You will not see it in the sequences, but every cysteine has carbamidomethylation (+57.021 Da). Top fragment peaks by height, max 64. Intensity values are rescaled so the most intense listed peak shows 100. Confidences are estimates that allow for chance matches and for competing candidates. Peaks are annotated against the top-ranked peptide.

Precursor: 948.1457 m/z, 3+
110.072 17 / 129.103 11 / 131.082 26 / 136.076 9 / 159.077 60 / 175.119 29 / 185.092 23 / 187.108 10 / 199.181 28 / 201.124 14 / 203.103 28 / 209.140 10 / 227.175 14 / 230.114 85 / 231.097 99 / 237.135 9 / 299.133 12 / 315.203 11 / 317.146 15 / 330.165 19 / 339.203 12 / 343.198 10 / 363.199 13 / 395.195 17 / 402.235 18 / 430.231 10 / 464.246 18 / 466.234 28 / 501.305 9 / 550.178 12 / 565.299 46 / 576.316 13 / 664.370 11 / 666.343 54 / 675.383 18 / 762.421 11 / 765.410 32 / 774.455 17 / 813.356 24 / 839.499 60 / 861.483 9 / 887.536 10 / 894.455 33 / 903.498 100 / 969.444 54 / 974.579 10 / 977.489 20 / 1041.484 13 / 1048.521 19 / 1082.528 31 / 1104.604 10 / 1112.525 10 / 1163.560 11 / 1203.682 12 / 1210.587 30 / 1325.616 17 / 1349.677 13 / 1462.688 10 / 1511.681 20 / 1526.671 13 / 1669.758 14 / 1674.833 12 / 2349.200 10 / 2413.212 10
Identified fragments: 230.114 b3+, 159.077 b2+, 666.343 y6+, 565.299 y5+, 894.455 y8+, 765.410 y7+, 175.119 y1+, 131.082 a2+, 977.489 y9-CH4SO+, 1048.521 y10-CH4SO+, 330.165 int(EVT), 402.235 a5+, 464.246 y4+, 675.383 int(PILDHV), 110.072 H immonium, 1526.671 y15+, 576.316 int(PILDH), 1041.484 y9+, 363.199 y3+, 1203.682 b12+, 1674.833 y17-CH4SO+, 1163.560 y11-CH4SO+, 315.203 a4+, 2349.200 y23-CH4SO+, 343.198 b4+, 1462.688 y15-CH4SO+, 430.231 b5+, 1104.604 b11+, 1112.525 y10+, 2413.212 y23+
Top hit: SAALSPILDHVVLGGGQDAM(ox)EVTTTSTR
Match confidence: very strong, 99%
Precursor error: -0.9 ppm | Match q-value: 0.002 | Observed mass: 2841.415 Da | Peptide ends: one end was not made by the enzyme

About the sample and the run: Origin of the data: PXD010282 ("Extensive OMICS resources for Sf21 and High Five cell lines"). Species in the dataset: Spodoptera frugiperda and Trichoplusia ni. Recorded for this sample: strain: Sf21; material: cells; extract: tryptic peptides, high pH reversed-phase prefractionated; method: MaxQuant Andromeda peak list, HCD FTMS. Proteolytic enzyme: trypsin. Processing: isotope clusters collapsed and converted to charge 1; other peaks left as measured.